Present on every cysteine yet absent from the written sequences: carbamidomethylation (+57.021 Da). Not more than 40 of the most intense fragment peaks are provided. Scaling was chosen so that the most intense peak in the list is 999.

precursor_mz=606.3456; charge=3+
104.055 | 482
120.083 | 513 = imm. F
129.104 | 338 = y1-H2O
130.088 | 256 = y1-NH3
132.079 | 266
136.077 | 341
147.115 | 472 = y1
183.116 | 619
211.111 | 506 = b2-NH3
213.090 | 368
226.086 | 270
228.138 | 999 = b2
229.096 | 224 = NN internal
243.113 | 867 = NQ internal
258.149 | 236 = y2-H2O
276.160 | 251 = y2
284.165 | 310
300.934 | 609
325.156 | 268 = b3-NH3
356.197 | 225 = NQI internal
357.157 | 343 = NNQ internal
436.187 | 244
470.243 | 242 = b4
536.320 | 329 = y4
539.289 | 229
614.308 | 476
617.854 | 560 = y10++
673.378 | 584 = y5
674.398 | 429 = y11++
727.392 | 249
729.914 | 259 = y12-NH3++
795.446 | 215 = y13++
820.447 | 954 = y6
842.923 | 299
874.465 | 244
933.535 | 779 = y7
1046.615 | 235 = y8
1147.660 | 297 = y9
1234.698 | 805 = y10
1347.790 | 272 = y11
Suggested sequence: LNNQISTLLFHFLEK 99%
Molecular formula: C85H133N21O23
Calculated monoisotopic mass: 1815.9883 Da
Intensity explained: 70%
Backbone bonds with an ion: 11 of 14
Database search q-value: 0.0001
Protein: Phosphoribosylaminoimidazole-succinocarboxamide synthase (purC, A0A1D2K8F7)
Location: 49-63
Precursor neutral mass: 1816.015 Da

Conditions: Sample details: material: bacterial cells; medium: meat simulation medium; time: exponential growth phase. Peptides were generated by digestion with trypsin. Setup: Q Exactive HF-X, HCD.